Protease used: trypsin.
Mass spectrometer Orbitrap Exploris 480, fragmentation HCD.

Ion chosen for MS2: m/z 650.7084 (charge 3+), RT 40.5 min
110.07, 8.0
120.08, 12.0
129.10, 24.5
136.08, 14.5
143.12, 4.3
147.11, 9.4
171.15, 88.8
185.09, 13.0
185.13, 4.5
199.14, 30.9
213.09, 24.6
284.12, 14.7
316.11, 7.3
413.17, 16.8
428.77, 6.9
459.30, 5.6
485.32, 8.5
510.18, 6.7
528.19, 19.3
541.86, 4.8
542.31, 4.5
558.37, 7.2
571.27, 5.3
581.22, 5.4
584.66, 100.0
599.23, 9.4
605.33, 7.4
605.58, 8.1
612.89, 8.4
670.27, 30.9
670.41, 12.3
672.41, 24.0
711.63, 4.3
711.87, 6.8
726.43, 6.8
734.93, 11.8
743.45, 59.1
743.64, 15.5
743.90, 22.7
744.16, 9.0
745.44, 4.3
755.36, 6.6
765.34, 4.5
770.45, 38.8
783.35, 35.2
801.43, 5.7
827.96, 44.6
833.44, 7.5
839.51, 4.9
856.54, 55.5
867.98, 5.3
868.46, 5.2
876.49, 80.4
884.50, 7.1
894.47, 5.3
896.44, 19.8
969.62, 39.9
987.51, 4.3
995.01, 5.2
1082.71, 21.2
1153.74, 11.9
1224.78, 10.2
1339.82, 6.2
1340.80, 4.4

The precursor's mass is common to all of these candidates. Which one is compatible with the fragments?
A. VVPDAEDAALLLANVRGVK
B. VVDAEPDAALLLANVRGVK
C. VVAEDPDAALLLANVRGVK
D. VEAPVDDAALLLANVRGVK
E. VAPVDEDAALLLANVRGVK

A - VVPDAEDAALLLANVRGVK.

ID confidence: near certain
Fragment ions: 129.10 y1-H2O, 147.11 y1, 171.15 a2, 185.09 internal PD-CO, 185.13 internal AL, 199.14 b2, 213.09 internal PD, 284.12 internal PDA, 316.11 internal DAE, 413.17 internal PDAE, 428.77 y8²⁺, 459.30 y4, 485.32 y9²⁺, 528.19 internal PDAED, 541.86 y10²⁺, 558.37 y5, 584.66 y17³⁺, 599.23 internal PDAEDA, 612.89 y12²⁺, 670.41 y13²⁺, 672.41 y6, 726.43 y7-NH3, 734.93 y14²⁺, 743.45 y7, 770.45 y15²⁺, 827.96 y16²⁺, 839.51 y8-NH3, 856.54 y8, 867.98 y17-NH3²⁺, 876.49 y17²⁺, 969.62 y9, 1082.71 y10, 1153.74 y11, 1224.78 y12, 1339.82 y13